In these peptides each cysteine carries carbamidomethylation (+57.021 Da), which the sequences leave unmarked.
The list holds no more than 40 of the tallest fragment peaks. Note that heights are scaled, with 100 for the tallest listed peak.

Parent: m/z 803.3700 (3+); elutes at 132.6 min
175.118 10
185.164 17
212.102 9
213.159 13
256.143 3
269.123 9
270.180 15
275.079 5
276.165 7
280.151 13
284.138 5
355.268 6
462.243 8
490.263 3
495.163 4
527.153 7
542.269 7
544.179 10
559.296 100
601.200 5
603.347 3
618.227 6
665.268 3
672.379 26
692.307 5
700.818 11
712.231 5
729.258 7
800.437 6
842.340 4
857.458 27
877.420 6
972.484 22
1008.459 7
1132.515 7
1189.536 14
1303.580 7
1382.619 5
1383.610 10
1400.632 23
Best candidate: IVGIGYNCMPNGCDGQLPWTR (secure)
PTMs: only the fixed ones
Chemical formula: C103H158N30O31S3
Calculated mass: 2407.0871 Da
Error: +0.4 ppm
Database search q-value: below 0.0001
Neutral mass: 2407.088 Da
Order not fixed by the main ion series: I1-V2, I4-Y6, N7-C8
Fragment assignments:
175.118	y1
276.165	y2
462.243	y3
559.296	y4
280.151	y4(2+)
672.379	y5
800.437	y6
857.458	y7
972.484	y8
1132.515	y9
1189.536	y10
1303.580	y11
1400.632	y12
700.818	y12(2+)
213.159	b2
270.180	b3
603.347	b6
877.420	b8
1008.459	b9
542.269	y4-NH3
1382.619	y12-H2O
1383.610	y12-NH3
692.307	y12-NH3(2+)
185.164	a2
212.102	int(PN)
256.143	int(PW-CO)
269.123	int(PNG)
275.079	int(NC)
284.138	int(PW)
495.163	int(GYNC)
544.179	int(PNGCD)
601.200	int(PNGCDG)

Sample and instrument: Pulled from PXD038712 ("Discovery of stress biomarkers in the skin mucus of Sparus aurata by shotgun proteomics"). The sample was obtained from Sparus aurata. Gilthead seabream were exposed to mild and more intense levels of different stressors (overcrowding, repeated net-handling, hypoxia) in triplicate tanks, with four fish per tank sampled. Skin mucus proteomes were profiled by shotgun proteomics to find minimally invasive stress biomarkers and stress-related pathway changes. Experimental condition: material: skin mucus; treatment: hypoxia. Digested with trypsin. The mass spectrometer was Q Exactive.